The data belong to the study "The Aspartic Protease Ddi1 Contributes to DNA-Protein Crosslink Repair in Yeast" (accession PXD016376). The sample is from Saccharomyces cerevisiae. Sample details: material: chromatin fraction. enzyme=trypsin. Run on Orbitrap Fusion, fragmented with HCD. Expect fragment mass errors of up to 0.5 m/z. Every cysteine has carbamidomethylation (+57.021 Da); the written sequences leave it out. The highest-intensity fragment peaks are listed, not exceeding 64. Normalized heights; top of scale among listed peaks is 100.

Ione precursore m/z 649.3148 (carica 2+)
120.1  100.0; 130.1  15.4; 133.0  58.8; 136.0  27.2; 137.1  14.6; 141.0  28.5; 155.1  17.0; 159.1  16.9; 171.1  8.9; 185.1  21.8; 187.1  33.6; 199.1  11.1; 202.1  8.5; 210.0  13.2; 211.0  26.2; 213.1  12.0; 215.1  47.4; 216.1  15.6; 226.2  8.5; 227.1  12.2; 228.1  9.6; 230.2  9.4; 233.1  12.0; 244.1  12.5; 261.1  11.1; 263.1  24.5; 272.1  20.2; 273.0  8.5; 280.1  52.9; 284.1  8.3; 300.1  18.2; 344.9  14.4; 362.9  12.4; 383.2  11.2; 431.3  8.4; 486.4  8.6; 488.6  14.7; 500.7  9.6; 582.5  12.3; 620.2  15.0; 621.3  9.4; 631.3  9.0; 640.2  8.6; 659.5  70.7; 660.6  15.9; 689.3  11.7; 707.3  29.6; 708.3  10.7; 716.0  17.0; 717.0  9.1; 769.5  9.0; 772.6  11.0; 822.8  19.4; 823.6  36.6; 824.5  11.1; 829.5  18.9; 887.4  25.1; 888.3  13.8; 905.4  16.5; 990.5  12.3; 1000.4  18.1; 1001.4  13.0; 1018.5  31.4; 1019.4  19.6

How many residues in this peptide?
The peptide is 11 residues long.

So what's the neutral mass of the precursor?
It is 1296.615 Da, since (m/z − 1.00728) × 2 gives that value.

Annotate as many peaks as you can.
133.0 y1 +N
280.1 y2 +F
620.2 b5
707.3 b6 +S
905.4 b8 +PT
1018.5 b9 +L
263.1 y2-17
689.3 b6-18
887.4 b8-18
1000.4 b9-18
640.2 precursor-18(2+)
120.1 immonium F
708.3 b6 iso1
888.3 b8-18 iso1
1001.4 b9-18 iso1
1019.4 b9 iso1

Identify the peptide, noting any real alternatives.
- YFTHASPTLFN [99%]